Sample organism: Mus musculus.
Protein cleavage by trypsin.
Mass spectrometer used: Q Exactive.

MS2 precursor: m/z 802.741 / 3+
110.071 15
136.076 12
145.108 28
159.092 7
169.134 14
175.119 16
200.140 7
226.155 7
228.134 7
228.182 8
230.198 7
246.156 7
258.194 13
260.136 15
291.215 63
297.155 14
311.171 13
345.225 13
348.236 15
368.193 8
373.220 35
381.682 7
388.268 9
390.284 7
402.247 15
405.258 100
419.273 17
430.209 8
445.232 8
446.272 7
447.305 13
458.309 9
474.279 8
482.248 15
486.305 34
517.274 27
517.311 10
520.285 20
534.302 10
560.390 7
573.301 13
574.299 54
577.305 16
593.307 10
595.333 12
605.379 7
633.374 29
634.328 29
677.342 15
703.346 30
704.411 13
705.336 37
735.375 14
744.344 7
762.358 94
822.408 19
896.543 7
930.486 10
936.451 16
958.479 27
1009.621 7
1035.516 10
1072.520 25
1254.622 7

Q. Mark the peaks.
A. 291.215 y1, 348.236 y2, 405.258 y3, 520.285 y4, 577.305 y5, 634.328 y6, 735.375 y7, 368.193 y7 2+, 822.408 y8, 936.451 y9, 1035.516 y10, 258.194 b1, 345.225 b2, 402.247 b3, 517.274 b4, 574.299 b5, 705.336 b6, 762.358 b7, 958.479 b9, 1072.520 b10, 744.344 b7-H2O, 1254.622 b12-H2O, 230.198 a1, 677.342 a6, 930.486 a9, 200.140 internal-NI-CO, 228.134 internal-NI, 311.171 internal-PVN, 145.108 intact tag

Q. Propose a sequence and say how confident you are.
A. [iTRAQ4plex]-LSGDGMGPVNISVVNSTGGN[Deamidated]GGK[iTRAQ4plex], probability 99%

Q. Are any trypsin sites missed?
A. None.